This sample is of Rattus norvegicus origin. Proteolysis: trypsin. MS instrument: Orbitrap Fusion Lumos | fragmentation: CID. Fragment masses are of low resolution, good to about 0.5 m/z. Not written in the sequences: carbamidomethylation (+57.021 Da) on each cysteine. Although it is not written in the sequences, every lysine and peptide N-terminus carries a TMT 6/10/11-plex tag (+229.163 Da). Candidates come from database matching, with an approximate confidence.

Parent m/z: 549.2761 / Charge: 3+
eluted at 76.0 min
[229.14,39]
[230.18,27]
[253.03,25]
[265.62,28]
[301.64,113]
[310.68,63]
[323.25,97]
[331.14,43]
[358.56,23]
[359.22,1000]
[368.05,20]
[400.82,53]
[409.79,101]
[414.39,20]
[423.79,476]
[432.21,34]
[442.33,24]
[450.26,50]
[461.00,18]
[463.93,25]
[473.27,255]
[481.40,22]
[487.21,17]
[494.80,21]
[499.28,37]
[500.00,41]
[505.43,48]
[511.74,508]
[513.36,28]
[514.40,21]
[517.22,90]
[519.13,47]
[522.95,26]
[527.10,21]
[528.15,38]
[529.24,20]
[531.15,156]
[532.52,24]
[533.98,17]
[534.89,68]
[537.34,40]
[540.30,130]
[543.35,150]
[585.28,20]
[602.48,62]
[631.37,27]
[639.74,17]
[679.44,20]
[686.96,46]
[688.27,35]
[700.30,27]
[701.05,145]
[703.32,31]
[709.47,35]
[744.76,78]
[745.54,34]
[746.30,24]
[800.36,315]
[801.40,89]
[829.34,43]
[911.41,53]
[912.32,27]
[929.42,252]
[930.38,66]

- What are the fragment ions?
  229.14 = y2 +PL, 442.33 = y4 +GR, 703.32 = y6 +TC, 800.36 = y7 +P, 400.82 = y7 2+, 929.42 = y8 +E, 331.14 = b1 +T, 359.22 = b4 2+ +RDD, 423.79 = b5 2+ +E, 631.37 = b9 2+, 709.47 = b10 2+ +R, 473.27 = b10 3+, 301.64 = b3 2+ or y5 2+, 543.35 = p-H2O 3+, 801.40 = y7 13C, 930.38 = y8 13C

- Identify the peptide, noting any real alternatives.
  TRDDEPTCGRPL [near certain, 99%]

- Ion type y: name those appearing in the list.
  y2, y4, y6, y7 and y8.

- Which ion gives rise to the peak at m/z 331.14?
  The identity of the m/z 331.14 peak is b1: the first residue (T), charge 1+.